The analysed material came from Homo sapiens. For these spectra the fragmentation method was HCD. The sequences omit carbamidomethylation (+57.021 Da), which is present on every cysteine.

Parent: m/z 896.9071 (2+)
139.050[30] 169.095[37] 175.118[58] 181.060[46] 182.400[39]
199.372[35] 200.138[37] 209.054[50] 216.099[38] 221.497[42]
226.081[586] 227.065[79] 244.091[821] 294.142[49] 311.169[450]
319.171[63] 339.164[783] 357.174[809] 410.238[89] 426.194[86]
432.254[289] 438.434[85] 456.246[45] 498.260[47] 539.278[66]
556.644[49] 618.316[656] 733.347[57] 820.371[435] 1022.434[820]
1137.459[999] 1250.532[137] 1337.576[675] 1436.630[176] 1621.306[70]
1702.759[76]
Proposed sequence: ENLVSLDSDSDGELGSR
Match probability: 99%
Runners-up: -
Modifications: none
Elemental formula: C71H117N21O33
Calculated mass: 1791.8123 Da
Share of listed intensity explained: 84%
Bonds covered: 12 of 16
Protein's organism: Homo sapiens
Order taken from the database: E1-N2, S8-D9, G12-E13, G15-S16
Peak assignments: 175.118 is y1 | 216.099 is a2 | 226.081 is b2-H2O | 227.065 is b2-NH3 | 244.091 is b2 | 319.171 is y3 | 339.164 is b3-H2O | 357.174 is b3 | 432.254 is y4 | 456.246 is b4 | 618.316 is y6 | 733.347 is y7 | 820.371 is y8 | 1022.434 is y10 | 1137.459 is y11 | 1250.532 is y12 | 1337.576 is y13 | 1436.630 is y14